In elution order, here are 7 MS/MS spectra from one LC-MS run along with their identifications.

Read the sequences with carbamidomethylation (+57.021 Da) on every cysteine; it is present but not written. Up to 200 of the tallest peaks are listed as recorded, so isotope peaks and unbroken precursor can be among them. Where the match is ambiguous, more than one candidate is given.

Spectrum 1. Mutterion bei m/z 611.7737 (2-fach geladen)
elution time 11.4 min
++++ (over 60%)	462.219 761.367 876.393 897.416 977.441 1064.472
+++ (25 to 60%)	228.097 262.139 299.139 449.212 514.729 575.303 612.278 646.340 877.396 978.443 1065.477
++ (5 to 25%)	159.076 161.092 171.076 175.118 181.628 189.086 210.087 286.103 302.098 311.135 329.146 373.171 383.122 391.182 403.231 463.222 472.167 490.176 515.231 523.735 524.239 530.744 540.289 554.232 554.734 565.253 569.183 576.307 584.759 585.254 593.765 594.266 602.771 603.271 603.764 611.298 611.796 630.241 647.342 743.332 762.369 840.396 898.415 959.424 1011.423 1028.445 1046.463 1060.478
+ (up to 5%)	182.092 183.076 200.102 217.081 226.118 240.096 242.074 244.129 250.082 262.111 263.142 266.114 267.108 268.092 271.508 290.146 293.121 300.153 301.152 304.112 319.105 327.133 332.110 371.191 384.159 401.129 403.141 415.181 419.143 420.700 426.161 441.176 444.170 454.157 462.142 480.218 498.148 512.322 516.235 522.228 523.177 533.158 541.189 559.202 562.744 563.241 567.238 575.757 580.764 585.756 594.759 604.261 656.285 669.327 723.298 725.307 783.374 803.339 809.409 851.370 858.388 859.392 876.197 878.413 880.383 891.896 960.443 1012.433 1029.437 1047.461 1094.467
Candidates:
- GTSTDDAIAEDK, probability 0.99
Molecular formula: C48H79N13O24
Protein: Protein EMP47 (EMP47, P43555)
Organism: Saccharomyces cerevisiae
Residues whose order the peaks leave open: G1-T2, D11-K12
What each peak is: 262.139 [y2 +DK] | 391.182 [y3 +E] | 462.219 [y4 +A] | 575.303 [y5 +I] | 646.340 [y6 +A] | 761.367 [y7 +D] | 876.393 [y8 +D] | 977.441 [y9 +T] | 1064.472 [y10 +S] | 159.076 [b2 +GT] | 244.129 [y2-H2O] | 373.171 [y3-H2O] | 858.388 [y8-H2O] | 959.424 [y9-H2O] | 480.218 [y9-H2O²⁺] | 1046.463 [y10-H2O] | 523.735 [y10-H2O²⁺] | 228.097 [b3-H2O] | 329.146 [b4-H2O] | 444.170 [b5-H2O] | 559.202 [b6-H2O] | 630.241 [b7-H2O] | 602.771 [precursor-H2O²⁺] | 161.092 [internal TS-CO] | 171.076 [internal TS-H2O] | 189.086 [internal TS] | 217.081 [internal TD] | 286.103 [internal STD-H2O] | 300.153 [internal DAI] | 302.098 [internal DDA] | 304.112 [internal STD] | 332.110 [internal TDD] | 371.191 [internal DAIA] | 415.181 [internal DDAI] | 419.143 [internal STDD] | 263.142 [y2 iso1] | 463.222 [y4 iso1] | 524.239 [y10-H2O²⁺ iso1] | 576.307 [y5 iso1] | 603.271 [precursor-H2O²⁺ iso1] | 647.342 [y6 iso1] | 762.369 [y7 iso1] | 859.392 [y8-H2O iso1] | 877.396 [y8 iso1] | 978.443 [y9 iso1] | 1047.461 [y10-H2O iso1] | 1065.477 [y10 iso1]

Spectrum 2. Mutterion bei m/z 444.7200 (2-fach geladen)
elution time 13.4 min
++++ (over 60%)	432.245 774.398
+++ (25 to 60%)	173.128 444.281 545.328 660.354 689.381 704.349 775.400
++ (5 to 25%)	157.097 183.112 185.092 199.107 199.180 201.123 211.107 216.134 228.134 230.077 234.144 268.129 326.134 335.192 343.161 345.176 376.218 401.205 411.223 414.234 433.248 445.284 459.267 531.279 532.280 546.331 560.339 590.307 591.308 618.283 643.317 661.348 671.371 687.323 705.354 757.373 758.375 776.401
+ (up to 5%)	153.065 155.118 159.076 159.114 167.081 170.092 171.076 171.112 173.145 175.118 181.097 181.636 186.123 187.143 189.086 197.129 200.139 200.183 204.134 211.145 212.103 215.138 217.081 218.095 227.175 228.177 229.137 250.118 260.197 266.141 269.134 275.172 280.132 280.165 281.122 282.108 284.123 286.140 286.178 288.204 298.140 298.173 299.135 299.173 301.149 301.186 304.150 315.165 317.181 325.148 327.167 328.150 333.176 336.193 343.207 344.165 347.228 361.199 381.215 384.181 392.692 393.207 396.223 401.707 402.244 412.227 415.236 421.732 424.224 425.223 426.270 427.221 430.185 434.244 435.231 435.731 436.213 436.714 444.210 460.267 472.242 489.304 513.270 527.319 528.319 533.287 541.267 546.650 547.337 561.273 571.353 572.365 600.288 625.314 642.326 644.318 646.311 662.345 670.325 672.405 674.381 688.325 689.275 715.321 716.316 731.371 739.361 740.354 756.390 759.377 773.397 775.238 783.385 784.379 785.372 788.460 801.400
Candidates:
- SPNMGNLR, probability 0.90
Molecular formula: C35H61N13O12S
Protein: Serine/threonine-protein kinase VPS15 (VPS15, P22219)
Organism: Saccharomyces cerevisiae
Residues whose order the peaks leave open: none
What each peak is: 175.118 [y1 +R] | 288.204 [y2 +L] | 402.244 [y3 +N] | 459.267 [y4 +G] | 590.307 [y5 +M] | 704.349 [y6 +N] | 801.400 [y7 +P] | 401.205 [y7²⁺] | 185.092 [b2 +SP] | 299.135 [b3 +N] | 687.323 [y6-NH3] | 784.379 [y7-NH3] | 392.692 [y7-NH3²⁺] | 167.081 [b2-H2O] | 281.122 [b3-H2O] | 282.108 [b3-NH3] | 157.097 [a2] | 401.707 [y7²⁺ iso1] | 460.267 [y4 iso1] | 591.308 [y5 iso1] | 688.325 [y6-NH3 iso1] | 705.354 [y6 iso1]
Probably mixed in: TVEALTGAK, 2+, precursor 445.25. Ions: 201.123 [b2] | 275.172 [y3] | 376.218 [y4] | 489.304 [y5] | 560.339 [y6] | 689.381 [y7]

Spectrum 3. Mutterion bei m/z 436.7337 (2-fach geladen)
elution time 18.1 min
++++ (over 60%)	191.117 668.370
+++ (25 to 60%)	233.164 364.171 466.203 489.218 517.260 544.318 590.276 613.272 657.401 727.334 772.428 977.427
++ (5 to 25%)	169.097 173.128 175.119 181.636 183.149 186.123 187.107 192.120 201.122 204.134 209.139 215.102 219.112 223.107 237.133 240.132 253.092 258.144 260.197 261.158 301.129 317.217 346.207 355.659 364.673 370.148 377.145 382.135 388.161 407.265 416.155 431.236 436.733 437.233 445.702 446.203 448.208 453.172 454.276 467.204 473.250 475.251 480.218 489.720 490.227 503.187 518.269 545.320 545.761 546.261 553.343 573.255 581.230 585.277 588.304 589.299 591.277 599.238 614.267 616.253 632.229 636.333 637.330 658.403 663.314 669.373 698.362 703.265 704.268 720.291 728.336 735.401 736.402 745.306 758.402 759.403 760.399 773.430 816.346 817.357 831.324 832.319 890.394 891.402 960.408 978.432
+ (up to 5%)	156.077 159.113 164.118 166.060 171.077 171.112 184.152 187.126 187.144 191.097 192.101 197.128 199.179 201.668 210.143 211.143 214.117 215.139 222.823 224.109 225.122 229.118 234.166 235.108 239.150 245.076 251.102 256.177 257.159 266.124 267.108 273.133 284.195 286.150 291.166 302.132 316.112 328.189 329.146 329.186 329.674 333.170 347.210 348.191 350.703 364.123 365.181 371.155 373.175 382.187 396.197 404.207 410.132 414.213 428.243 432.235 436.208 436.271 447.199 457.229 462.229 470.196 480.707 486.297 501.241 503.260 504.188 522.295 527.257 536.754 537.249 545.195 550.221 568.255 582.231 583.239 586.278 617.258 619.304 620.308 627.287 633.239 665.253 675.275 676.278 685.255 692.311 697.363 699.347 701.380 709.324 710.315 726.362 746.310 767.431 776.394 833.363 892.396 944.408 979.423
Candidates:
- HVNDFLK, probability 0.90
Molecular formula: C40H61N11O11
Protein: Vacuolar transporter chaperone complex subunit 4 (VTC4, P47075)
Organism: Saccharomyces cerevisiae
Residues whose order the peaks leave open: none
What each peak is: 260.197 [y2 +LK] | 407.265 [y3 +F] | 522.295 [y4 +D] | 636.333 [y5 +N] | 735.401 [y6 +V] | 237.133 [b2 +HV] | 466.203 [b4 +ND] | 613.272 [b5 +F] | 726.362 [b6 +L] | 619.304 [y5-NH3] | 333.170 [b3-H2O] | 709.324 [b6-NH3] | 209.139 [a2] | 585.277 [a5] | 698.362 [a6] | 436.733 [precursor²⁺] | 210.143 [a2 iso1] | 437.233 [precursor²⁺ iso1] | 467.204 [b4 iso1] | 586.278 [a5 iso1] | 736.402 [y6 iso1]

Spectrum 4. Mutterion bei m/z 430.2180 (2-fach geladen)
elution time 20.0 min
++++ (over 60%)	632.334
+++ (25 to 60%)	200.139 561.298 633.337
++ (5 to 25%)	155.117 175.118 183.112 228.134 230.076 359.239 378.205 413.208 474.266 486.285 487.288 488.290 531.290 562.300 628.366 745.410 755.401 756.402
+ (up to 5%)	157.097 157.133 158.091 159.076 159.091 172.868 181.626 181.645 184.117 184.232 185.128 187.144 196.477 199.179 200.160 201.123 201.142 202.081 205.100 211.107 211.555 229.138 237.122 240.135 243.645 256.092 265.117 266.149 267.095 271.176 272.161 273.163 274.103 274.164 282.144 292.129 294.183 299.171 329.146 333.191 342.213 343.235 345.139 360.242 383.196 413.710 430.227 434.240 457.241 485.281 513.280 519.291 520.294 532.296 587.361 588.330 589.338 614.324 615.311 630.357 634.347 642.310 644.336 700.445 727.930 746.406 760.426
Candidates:
- NDVPTWK, probability 0.90
Molecular formula: C39H58N10O12
Protein: Large ribosomal subunit protein uL5m (MRPL7, P36519)
Organism: Saccharomyces cerevisiae
Residues whose order the peaks leave open: N1-D2, W6-K7
What each peak is: 333.191 [y2 +WK] | 434.240 [y3 +T] | 531.290 [y4 +P] | 266.149 [y4²⁺] | 630.357 [y5 +V] | 230.076 [b2 +ND] | 329.146 [b3 +V] | 513.280 [y4-H2O] | 202.081 [a2] | 159.091 [Imm-W] | 532.296 [y4 iso1]
Probably mixed in: NLASDALR, 2+, precursor 430.23. Ions: 175.118 [y1] | 228.134 [b2] | 299.171 [b3] | 359.239 [y3] | 474.266 [y4] | 561.298 [y5] | 632.334 [y6]

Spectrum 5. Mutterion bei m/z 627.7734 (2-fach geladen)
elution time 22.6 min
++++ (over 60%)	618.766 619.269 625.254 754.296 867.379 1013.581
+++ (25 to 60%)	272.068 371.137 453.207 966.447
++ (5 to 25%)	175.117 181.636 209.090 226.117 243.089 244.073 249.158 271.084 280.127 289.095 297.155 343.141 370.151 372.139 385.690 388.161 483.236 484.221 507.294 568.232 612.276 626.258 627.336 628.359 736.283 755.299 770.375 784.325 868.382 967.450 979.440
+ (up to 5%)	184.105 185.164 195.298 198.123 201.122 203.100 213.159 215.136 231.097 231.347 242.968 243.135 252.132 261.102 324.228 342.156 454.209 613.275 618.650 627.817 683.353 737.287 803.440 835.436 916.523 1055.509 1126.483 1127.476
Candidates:
- QCVLEGDYDR, probability 0.99
Molecular formula: C51H79N15O20S
Protein: Vacuole morphology and inheritance protein 14 (VAC14, Q06708)
Organism: Saccharomyces cerevisiae
Residues whose order the peaks leave open: Y8-D9
What each peak is: 175.117 [y1 +R] | 453.207 [y3 +YD] | 568.232 [y4 +D] | 625.254 [y5 +G] | 754.296 [y6 +E] | 867.379 [y7 +L] | 966.447 [y8 +V] | 1126.483 [y9 +C] | 289.095 [b2 +QC] | 388.161 [b3 +V] | 736.283 [y6-H2O] | 271.084 [b2-H2O] | 272.068 [b2-NH3] | 370.151 [b3-H2O] | 371.137 [b3-NH3] | 483.236 [b4-H2O] | 484.221 [b4-NH3] | 612.276 [b5-H2O] | 784.325 [b7-H2O] | 261.102 [a2] | 618.766 [precursor-H2O²⁺] | 185.164 [internal VL-CO] | 213.159 [internal VL] | 215.136 [internal LE-CO] | 243.135 [internal LE] | 372.139 [b3-NH3 iso1] | 454.209 [y3 iso1] | 613.275 [b5-H2O iso1] | 619.269 [precursor-H2O²⁺ iso1] | 626.258 [y5 iso1] | 737.287 [y6-H2O iso1] | 755.299 [y6 iso1] | 868.382 [y7 iso1] | 967.450 [y8 iso1]

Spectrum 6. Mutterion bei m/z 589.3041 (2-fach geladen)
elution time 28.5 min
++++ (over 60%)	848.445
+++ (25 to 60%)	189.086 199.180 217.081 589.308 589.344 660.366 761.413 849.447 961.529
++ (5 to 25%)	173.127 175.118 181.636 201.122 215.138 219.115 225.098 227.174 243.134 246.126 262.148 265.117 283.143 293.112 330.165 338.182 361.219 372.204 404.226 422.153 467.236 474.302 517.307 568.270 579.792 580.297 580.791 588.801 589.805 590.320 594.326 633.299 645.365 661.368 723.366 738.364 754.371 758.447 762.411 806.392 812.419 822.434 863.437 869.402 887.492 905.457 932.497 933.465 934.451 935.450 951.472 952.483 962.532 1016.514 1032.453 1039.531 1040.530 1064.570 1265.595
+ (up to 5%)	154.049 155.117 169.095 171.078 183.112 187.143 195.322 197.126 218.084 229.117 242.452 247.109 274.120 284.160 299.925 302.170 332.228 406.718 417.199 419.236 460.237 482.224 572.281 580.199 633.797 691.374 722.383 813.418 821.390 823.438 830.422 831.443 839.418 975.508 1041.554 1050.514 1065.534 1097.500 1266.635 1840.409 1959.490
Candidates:
- SEISTADLVSR, probability 0.99
Molecular formula: C48H84N14O20
Protein: Midasin (MDN1, Q12019)
Organism: Saccharomyces cerevisiae
Residues whose order the peaks leave open: S1-E2, A6-D7
What each peak is: 175.118 [y1 +R] | 262.148 [y2 +S] | 361.219 [y3 +V] | 474.302 [y4 +L] | 660.366 [y6 +AD] | 761.413 [y7 +T] | 848.445 [y8 +S] | 961.529 [y9 +I] | 217.081 [b2 +SE] | 330.165 [b3 +I] | 417.199 [b4 +S] | 372.204 [y7-H2O²⁺] | 189.086 [a2] | 302.170 [a3] | 589.308 [precursor²⁺] | 218.084 [b2 iso1] | 589.805 [precursor²⁺ iso1] | 661.368 [y6 iso1] | 762.411 [y7 iso1] | 849.447 [y8 iso1] | 962.532 [y9 iso1]
Probably mixed in: YEELQITAGR, 2+, precursor 590.30. Ions: 293.112 [b2] | 404.226 [y4] | 422.153 [b3] | 517.307 [y5] | 645.365 [y6] | 758.447 [y7] | 887.492 [y8]

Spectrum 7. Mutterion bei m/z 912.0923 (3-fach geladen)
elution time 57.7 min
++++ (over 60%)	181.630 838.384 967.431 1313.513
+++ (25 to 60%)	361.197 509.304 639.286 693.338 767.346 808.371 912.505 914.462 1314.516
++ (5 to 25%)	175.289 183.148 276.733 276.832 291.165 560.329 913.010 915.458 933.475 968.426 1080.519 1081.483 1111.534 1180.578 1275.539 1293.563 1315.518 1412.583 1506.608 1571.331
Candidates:
- LLLEHDPNFTEEDTLEAQYDWR, probability 0.90
Molecular formula: C122H176N30O42
Protein: Actin-related protein 5 (ARP5, P53946)
Organism: Saccharomyces cerevisiae
Residues whose order the peaks leave open: L1-T10, E11-T14, Y19-D20, W21-R22
What each peak is: 361.197 [y2 +WR] | 639.286 [y4 +YD] | 767.346 [y5 +Q] | 838.384 [y6 +A] | 967.431 [y7 +E] | 1080.519 [y8 +L] | 1180.578 [b10] | 914.462 [b8-H2O] | 915.458 [b8-H2O iso1]
Probably mixed in: VTGDAPLPYPIAQVGDDSMDSSDLGSK, 3+, precursor 912.43. Ions: 291.165 [y3] | 693.338 [y7] | 808.371 [y8] | 1313.513 [y13] | 1412.583 [y14]

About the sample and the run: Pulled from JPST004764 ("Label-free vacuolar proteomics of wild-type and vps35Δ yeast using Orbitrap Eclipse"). Taxonomy: Saccharomyces cerevisiae. Experimental condition: strain: BY4741; material: isolated vacuoles; genotype: vps35 deletion; time: stationary phase. Enzyme used for proteolysis: trypsin. Peptides were fragmented with HCD and the spectra were recorded on Orbitrap Eclipse.